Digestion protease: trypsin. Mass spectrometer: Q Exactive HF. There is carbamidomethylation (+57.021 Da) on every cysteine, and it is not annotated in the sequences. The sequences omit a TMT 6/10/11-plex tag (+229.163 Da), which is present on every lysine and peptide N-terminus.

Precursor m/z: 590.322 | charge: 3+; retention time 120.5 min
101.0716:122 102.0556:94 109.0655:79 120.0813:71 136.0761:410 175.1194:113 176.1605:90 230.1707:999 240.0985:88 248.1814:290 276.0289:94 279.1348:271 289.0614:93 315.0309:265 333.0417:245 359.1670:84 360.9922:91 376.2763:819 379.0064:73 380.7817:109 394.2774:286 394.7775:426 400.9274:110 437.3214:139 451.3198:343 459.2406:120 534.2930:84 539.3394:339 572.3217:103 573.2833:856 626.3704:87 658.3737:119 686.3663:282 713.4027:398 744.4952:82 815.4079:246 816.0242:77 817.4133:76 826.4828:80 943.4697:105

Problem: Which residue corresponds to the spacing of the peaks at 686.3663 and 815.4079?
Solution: The spacing comes out at 129.0416. That corresponds to glutamate (E), residue mass 129.0426.

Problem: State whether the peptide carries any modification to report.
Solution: Nope.

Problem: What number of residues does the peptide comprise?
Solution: Residue count: 11.

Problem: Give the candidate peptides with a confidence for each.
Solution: DNNIEQISSYK
How sure: almost certain, 99%
Runners-up: none found

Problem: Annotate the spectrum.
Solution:
- intact tag, 230.17
- b(3), 573.28
- y(1), 376.28
- immonium Y, 136.08
- y(4), 713.40
- y(2), 539.34
- b(4), 686.37
- b(5), 815.41
- immonium Q, 101.07
- b(2), 459.24
- a(4), 658.37
- b(6), 943.47
- immonium E, 102.06
- y(3), 626.37
- y(5), 826.48

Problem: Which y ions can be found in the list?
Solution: y1, y2, y3, y4 and y5.

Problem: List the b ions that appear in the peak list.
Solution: b2, b3, b4, b5 and b6.

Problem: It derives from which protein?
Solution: Keratin, type I cytoskeletal 10 (KRT10, P13645, Homo sapiens), residues 352 to 362.

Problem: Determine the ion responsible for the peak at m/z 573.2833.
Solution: The identity of the m/z 573.2833 peak is b(3): the first 3 residues (DNN), charge 1+.